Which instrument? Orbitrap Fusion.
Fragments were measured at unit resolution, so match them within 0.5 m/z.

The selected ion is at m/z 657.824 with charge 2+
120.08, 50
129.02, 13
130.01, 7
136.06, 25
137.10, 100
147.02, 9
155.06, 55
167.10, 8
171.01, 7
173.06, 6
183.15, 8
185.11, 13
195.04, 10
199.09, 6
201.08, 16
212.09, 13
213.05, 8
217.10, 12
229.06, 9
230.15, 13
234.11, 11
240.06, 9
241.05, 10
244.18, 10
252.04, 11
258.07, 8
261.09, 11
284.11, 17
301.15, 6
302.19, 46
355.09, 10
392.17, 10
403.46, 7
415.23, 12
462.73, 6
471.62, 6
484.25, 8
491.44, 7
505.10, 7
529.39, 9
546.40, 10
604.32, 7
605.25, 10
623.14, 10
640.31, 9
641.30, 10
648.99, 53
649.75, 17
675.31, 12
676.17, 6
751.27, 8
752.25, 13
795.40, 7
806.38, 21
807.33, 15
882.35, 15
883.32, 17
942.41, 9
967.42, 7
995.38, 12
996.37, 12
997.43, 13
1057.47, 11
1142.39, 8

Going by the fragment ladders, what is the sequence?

Neutral precursor mass: 1313.633 Da, from m/z 657.824 at charge 2+.

The y series is read from the C-terminus and starts from water plus a proton (19.018):
y? 155.06: +136.04 = an unread stretch
y? 302.19: +147.13 = F
y? 415.23: +113.04 = L/I
y? 546.40: +131.17 = M
y? 675.31: +128.91 = E
y? 806.38: +131.07 = M
y? 942.41: +136.03 = an unread stretch
y? 1057.47: +115.06 = D
From the final y ion to the full peptide (MH+): 257.17 = possibly A + W, or C(+57.02) + P, or E + K/Q, or R + T (order not shown)

The b series is read from the N-terminus and starts from a proton (1.007):
b2 258.07: +257.06 = possibly A + W, or C(+57.02) + P, or E + K/Q, or R + T (order not shown)
b? 640.31: +382.24 = an unread stretch

Together the steps give <gap 257.06>D<gap 136.03>MEMLF<gap 136.04>, with each open stretch written as its mass. I and L are not distinguished.

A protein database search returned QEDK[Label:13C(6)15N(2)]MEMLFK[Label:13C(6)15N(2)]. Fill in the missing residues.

257.06 = QE (calculated 257.101)
136.03 = K[Label:13C(6)15N(2)] (calculated 136.109)
136.04 = K[Label:13C(6)15N(2)] (calculated 136.109)
Total: 1313.633 Da calculated, 1313.633 Da from the precursor.

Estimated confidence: secure, 99%
Matched peaks: F immonium at 120.08, y_1-H2O at 137.10, y_1 at 155.06, a_2 at 230.15, b_2-H2O at 240.06, b_2-NH3 at 241.05, b_2 at 258.07, y_2-H2O at 284.11, y_2 at 302.19, b_3-H2O at 355.09, y_3 at 415.23, y_7-H2O++ at 462.73, y_7++ at 471.62, y_8++ at 529.39, y_4 at 546.40, b_5-NH3 at 623.14, b_5 at 640.31, precursor-H2O++ at 648.99, y_5 at 675.31, y_5 iso1 at 676.17, b_6-H2O at 751.27, b_6-NH3 at 752.25, y_6 at 806.38, b_7-H2O at 882.35, b_7-NH3 at 883.32, y_7 at 942.41, b_8-H2O at 995.38, b_8-NH3 at 996.37, y_8 at 1057.47, b_9-H2O at 1142.39